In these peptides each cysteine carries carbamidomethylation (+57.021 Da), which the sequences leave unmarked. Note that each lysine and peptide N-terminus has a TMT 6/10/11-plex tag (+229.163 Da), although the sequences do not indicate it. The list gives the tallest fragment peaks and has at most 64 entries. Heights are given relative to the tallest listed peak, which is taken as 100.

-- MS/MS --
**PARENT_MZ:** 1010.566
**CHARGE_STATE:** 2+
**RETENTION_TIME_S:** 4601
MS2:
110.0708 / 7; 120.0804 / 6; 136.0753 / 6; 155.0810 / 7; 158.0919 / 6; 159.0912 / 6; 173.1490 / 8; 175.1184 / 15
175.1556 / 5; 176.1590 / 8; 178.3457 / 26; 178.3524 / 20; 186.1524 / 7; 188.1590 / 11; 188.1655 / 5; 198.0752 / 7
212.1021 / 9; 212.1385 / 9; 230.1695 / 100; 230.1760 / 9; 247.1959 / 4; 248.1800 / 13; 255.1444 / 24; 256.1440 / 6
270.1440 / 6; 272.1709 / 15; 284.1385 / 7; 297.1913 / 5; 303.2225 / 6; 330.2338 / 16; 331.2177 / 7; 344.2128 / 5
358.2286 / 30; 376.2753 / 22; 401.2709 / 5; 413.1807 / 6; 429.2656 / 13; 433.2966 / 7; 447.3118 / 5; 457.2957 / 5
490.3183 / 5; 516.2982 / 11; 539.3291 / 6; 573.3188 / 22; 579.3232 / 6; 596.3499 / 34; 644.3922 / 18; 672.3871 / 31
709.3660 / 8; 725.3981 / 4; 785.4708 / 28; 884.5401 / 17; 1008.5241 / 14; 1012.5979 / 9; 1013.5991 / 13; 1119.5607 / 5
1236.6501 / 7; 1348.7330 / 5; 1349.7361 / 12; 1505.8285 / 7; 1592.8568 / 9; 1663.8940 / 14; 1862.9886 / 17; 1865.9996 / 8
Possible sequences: {"QASGVLVQPWEGPGLPR": "highly likely"}
Elemental formula: C89[13C]4H147N24[15N]O25
Monoisotopic mass: 2019.1104 Da
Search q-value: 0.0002
Species: Mus musculus
Order not fixed by the main ion series: P9-W10, P13-L15
Ion assignments: y1 at 175.1184, y2 at 272.1709, y5 at 539.3291, y6 at 596.3499, y7 at 725.3981, y9 at 1008.5241, y12 at 1348.7330, b1 at 358.2286, b2 at 429.2656, b3 at 516.2982, b4 at 573.3188, b5 at 672.3871, b6 at 785.4708, b7 at 884.5401, b8 at 1012.5979, y1-NH3 at 158.0919, y2-NH3 at 255.1444, y6-NH3 at 579.3232, y10-NH3 at 1119.5607, a1 at 330.2338, a2 at 401.2709, a5 at 644.3922, GP internal at 155.0810, GPG internal at 212.1021, PW-CO internal at 256.1440, PW internal at 284.1385, PWE internal at 413.1807, immonium W at 159.0912, cleaved tag at 230.1695

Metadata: Organisms in this study: Homo sapiens and Mus musculus. Proteolytic enzyme: trypsin. The fragmentation method was HCD, and the measurements were made on LTQ Orbitrap.